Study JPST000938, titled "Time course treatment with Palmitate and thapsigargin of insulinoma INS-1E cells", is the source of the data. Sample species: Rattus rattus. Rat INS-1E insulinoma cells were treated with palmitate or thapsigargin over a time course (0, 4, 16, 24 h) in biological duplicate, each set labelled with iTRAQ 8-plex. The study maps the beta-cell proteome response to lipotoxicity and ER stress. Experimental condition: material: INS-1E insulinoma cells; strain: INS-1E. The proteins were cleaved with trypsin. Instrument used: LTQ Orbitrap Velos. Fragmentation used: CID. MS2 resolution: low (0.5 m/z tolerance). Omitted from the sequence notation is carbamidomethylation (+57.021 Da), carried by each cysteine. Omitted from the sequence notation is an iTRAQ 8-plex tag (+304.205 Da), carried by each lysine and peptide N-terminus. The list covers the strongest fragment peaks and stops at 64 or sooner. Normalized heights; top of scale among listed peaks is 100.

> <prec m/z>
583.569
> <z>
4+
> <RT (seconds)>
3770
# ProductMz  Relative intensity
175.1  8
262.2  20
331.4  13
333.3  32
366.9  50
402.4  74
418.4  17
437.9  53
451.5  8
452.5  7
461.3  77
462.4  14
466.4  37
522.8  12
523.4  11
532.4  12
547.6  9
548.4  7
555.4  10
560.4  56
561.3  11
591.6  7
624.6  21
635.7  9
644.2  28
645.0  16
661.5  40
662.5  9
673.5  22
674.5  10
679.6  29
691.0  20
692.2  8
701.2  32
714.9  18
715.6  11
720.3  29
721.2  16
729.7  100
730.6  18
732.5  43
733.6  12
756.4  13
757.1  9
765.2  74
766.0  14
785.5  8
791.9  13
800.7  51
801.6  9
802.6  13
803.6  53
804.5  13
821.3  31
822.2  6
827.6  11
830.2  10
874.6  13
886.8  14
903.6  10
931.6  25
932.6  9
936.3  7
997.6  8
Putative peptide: LNEAAAGLNQAATELVQASR (prob. 0.99)
Mods: only the fixed ones
Monoisotopic mass: 2330.2497 Da
Explained intensity: 66%
Backbone bonds with an ion: 17 of 19
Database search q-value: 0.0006
Peak assignments: [(175.1, "y1 +R"), (262.2, "y2 +S"), (333.3, "y3 +A"), (461.3, "y4 +Q"), (560.4, "y5 +V"), (673.5, "y6 +L"), (802.6, "y7 +E"), (903.6, "y8 +T"), (523.4, "y10^2+ +AA"), (701.2, "y13^2+ +LNQ"), (729.7, "y14^2+ +G"), (765.2, "y15^2+ +A"), (800.7, "y16^2+ +A"), (418.4, "b1 +L"), (532.4, "b2 +N"), (661.5, "b3 +E"), (732.5, "b4 +A"), (803.6, "b5 +A"), (874.6, "b6 +A"), (437.9, "b6^2+"), (931.6, "b7 +G"), (679.6, "b11^2+"), (830.2, "b14^2+ +ATE"), (886.8, "b15^2+ +L"), (936.3, "b16^2+ +V"), (821.3, "b14-H2O^2+"), (644.2, "b10^2+ or y12^2+"), (462.4, "y4 iso1"), (561.3, "y5 iso1"), (662.5, "b3 iso1"), (674.5, "y6 iso1"), (733.6, "b4 iso1"), (804.5, "b5 iso1"), (932.6, "b7 iso1")]